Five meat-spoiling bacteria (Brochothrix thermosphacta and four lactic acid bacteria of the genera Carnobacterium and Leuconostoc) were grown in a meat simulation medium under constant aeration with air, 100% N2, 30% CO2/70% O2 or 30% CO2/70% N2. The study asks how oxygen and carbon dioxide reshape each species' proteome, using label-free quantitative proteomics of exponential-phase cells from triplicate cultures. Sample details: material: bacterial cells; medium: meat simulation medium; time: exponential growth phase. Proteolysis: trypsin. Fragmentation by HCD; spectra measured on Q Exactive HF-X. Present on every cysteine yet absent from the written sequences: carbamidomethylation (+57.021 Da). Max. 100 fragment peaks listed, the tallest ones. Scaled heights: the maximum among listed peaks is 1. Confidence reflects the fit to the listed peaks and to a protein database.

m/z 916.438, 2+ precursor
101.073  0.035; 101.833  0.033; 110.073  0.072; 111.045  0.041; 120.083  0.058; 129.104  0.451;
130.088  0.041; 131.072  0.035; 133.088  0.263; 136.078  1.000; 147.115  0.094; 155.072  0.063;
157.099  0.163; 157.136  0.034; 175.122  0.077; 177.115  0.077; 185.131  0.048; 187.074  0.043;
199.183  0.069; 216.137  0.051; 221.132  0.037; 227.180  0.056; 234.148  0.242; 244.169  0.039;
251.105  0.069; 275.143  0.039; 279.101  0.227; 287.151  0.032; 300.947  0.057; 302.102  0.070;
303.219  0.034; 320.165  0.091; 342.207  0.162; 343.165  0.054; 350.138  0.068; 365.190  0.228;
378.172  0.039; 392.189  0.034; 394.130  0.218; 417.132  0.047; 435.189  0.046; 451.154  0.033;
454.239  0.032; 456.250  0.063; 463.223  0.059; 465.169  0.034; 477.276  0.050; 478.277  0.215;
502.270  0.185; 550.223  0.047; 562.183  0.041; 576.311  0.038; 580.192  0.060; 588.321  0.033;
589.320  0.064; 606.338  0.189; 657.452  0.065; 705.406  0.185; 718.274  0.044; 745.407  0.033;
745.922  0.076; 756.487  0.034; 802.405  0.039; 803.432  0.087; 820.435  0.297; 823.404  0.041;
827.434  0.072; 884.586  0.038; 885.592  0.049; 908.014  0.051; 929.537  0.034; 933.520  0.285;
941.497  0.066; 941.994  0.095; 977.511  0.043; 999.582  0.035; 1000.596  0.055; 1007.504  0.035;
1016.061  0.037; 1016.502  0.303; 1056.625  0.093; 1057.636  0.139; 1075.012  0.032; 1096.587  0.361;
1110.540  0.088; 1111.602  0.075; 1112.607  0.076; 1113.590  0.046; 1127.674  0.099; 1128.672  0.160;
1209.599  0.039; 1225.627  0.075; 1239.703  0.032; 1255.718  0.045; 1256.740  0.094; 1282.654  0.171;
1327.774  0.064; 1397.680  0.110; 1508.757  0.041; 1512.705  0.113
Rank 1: GVYDDGEYLDVQLMSK
Conf.: 0.99
Modifications: none
Chemical formula: C80H122N18O29S
Matched intensity: 57%
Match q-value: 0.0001
Source protein: N-acetyltransferase (CKN69_06975, A0A2R8A348)
Residues: 156-171
Protein's organism: Carnobacterium divergens
Measured neutral mass: 1830.861 Da
Fragment matches: Imm-Q at 101.073, a2 at 129.104, y1-NH3 at 130.088, Imm-Y at 136.078, y1 at 147.115, b2 at 157.099, internal-GE at 187.074, y2-H2O at 216.137, y2 at 234.148, internal-YD-CO at 251.105, internal-YD at 279.101, internal-DGE at 302.102, b3 at 320.165, internal-DVQ at 343.165, internal-GEY at 350.138, y3 at 365.190, internal-VYD at 378.172, internal-YLD at 392.189, internal-YDD at 394.130, internal-DDGE at 417.132, b4 at 435.189, internal-YDDG at 451.154, internal-LDVQ at 456.250, internal-GEYL at 463.223, internal-DGEY at 465.169, y4 at 478.277, b5 at 550.223, y5-H2O at 588.321, y5 at 606.338, y6 at 705.406, b7-H2O at 718.274, y7 at 820.435, y8 at 933.520, y9 at 1096.587, y10 at 1225.627, y11 at 1282.654, y12 at 1397.680, y13 at 1512.705